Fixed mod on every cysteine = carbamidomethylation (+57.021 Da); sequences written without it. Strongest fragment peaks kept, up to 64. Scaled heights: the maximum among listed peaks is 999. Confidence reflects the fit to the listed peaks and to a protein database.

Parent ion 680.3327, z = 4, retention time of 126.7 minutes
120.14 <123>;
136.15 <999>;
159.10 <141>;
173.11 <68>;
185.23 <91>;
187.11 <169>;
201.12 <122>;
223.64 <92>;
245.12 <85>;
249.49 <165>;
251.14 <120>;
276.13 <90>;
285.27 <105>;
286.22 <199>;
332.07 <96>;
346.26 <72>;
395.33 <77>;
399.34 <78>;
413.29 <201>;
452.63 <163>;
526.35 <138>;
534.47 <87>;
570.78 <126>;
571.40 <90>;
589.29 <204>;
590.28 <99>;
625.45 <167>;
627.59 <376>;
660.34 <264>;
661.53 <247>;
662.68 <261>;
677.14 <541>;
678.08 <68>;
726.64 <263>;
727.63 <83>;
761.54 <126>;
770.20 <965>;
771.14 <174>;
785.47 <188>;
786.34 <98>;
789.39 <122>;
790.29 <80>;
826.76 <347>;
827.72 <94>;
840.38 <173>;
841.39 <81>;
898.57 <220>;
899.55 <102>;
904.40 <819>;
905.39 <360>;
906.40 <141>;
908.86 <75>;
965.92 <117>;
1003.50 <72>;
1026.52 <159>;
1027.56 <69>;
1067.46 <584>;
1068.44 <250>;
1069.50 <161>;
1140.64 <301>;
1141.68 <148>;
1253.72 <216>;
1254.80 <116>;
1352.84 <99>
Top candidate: [Formyl]-RM[Oxidation]PCAEDYLSVVLNQLCVLHEK
Confidence in the match: probable, 85%
Molecular formula: C116H188N32O37S3
Precursor error: +1.5 ppm
Explained intensity: 71%
Backbone bonds with an ion: 19 of 21
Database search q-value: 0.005
Protein's organism: Homo sapiens
Neutral mass: 2717.302 Da
Order not fixed by the main ion series: P3-C4, E21-K22
Peak labels:
m/z 136.15: imm(Y)
m/z 185.23: b1
m/z 276.13: y2
m/z 332.07: b2
m/z 413.29: y3
m/z 526.35: y4
m/z 534.47: b8^2
m/z 589.29: b4
m/z 590.28: b4 isotope
m/z 625.45: y5
m/z 627.59: y10^2
m/z 660.34: b5
m/z 677.14: y11^2
m/z 726.64: y12^2
m/z 770.20: y13^2
m/z 785.47: y6
m/z 786.34: y6 isotope
m/z 789.39: b6
m/z 790.29: b6 isotope
m/z 826.76: y14^2
m/z 898.57: y7
m/z 899.55: y7 isotope
m/z 904.40: b7
m/z 905.39: b7 isotope
m/z 965.92: y16^2
m/z 1026.52: y8
m/z 1027.56: y8 isotope
m/z 1067.46: b8
m/z 1068.44: b8 isotope
m/z 1140.64: y9
m/z 1141.68: y9 isotope
m/z 1253.72: y10
m/z 1254.80: y10 isotope
m/z 1352.84: y11

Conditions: Taxon: Homo sapiens. Recorded for this sample: material: neuron-derived exosomes from blood plasma; clinical group: Parkinson disease; extract: L1CAM immunocapture, S-trap tryptic digest. enzyme=trypsin. Setup: Orbitrap Fusion, HCD. Fragment masses are of low resolution, good to about 0.5 m/z.